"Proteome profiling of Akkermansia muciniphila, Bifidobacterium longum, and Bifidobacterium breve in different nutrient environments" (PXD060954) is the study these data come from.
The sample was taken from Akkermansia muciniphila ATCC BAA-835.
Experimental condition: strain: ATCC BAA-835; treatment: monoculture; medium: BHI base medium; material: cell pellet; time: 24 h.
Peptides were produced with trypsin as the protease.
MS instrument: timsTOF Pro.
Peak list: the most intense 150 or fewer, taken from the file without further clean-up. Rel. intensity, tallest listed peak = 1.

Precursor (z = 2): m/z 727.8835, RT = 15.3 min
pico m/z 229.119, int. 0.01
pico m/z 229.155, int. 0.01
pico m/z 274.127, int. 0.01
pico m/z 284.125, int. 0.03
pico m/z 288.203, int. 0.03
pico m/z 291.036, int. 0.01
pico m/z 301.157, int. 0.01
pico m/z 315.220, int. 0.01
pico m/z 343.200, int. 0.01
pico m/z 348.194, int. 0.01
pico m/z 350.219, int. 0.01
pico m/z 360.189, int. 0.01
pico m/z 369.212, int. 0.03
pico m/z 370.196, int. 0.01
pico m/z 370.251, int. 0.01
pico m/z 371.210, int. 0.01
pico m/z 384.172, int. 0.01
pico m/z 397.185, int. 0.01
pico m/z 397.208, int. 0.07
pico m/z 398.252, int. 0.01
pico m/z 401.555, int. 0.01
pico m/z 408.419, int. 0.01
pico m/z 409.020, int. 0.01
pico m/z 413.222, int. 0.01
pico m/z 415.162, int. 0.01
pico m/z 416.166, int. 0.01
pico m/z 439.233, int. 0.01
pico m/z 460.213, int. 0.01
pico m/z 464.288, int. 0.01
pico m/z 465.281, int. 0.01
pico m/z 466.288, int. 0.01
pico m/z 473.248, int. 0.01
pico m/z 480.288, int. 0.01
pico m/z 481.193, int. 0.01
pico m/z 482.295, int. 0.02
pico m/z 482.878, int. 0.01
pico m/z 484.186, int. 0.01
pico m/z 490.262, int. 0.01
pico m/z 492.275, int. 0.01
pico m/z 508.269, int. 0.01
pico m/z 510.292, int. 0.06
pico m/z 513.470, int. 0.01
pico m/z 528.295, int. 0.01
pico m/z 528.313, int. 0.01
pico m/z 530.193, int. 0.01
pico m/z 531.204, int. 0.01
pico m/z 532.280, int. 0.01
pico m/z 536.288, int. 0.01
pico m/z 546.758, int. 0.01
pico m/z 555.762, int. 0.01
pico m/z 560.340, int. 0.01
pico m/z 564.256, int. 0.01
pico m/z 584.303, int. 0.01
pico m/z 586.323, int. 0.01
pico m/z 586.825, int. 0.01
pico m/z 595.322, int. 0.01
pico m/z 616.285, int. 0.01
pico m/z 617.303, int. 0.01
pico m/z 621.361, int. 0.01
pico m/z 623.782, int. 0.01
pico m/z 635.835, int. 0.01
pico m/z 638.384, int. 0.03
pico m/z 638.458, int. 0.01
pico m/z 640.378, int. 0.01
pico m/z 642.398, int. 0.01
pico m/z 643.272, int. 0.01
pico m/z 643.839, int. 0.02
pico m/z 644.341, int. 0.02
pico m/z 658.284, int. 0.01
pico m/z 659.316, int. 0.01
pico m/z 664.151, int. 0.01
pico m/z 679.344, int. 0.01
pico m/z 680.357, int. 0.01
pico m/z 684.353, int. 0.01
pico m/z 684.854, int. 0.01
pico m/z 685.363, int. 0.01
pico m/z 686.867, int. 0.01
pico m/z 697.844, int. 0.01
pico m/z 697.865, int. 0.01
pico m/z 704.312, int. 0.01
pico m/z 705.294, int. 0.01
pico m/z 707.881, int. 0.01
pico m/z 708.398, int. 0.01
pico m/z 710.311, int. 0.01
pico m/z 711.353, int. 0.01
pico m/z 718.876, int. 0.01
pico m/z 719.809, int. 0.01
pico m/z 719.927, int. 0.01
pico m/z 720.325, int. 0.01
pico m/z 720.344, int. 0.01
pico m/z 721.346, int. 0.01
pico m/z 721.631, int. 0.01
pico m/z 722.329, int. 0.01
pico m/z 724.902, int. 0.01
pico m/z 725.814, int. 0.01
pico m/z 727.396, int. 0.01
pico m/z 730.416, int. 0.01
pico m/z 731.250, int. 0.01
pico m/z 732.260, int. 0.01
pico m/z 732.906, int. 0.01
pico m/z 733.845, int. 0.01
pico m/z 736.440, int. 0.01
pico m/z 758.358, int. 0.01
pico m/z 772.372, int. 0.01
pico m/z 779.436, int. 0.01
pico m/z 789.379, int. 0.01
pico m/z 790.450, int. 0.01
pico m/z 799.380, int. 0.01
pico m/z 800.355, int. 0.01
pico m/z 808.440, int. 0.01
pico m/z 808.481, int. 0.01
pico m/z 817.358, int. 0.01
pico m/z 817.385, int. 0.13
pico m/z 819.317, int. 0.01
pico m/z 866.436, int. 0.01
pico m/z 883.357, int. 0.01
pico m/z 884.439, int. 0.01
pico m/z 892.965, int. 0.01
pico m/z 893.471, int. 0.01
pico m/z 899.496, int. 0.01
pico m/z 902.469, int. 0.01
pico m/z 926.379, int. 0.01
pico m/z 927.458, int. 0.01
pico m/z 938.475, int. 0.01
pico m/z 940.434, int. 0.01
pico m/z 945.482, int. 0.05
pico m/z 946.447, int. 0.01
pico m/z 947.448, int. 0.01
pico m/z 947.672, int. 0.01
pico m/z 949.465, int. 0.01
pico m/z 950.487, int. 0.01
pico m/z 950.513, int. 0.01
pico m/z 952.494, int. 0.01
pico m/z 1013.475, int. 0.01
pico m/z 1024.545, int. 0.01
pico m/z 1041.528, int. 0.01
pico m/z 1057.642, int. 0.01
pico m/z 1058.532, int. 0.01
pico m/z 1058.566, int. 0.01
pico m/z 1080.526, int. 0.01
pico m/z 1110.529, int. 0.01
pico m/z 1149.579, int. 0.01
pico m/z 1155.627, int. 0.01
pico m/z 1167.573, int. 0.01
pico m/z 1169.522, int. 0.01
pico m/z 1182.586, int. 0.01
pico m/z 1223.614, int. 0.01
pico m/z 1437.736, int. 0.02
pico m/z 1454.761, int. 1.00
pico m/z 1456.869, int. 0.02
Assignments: 284.125 b3, 288.203 y2, 369.212 a4, 397.208 b4, 415.162 int(PGME), 473.248 y8(2+), 482.295 a5, 492.275 b5-H2O, 510.292 b5, 530.193 int(PGMED), 586.323 y10(2+), 586.825 y10(2+)+i, 621.361 b6-NH3, 638.384 b6, 643.272 int(PGMEDL), 643.839 y11(2+), 644.341 y11(2+)+i, 718.876 p-H2O(2+), 720.344 y6, 799.380 y7-H2O, 800.355 y7-NH3, 817.385 y7, 945.482 y8, 1041.528 y9-NH3, 1058.566 y9, 1167.573 b11, 1454.761 p
Top candidate: PADLIKPGMEDLR, probability 99%
Elemental formula: C63H107N17O20S
Theoretical neutral mass: 1453.7599 Da
Intensity explained: 85%
Source protein: Methylmalonyl-CoA carboxytransferase (Amuc_2034, B2UP73)
Protein's organism: Akkermansia muciniphila
Precursor neutral mass: 1453.752 Da
Order not shown by the fragments: P1-A2, G8-D11, L12-R13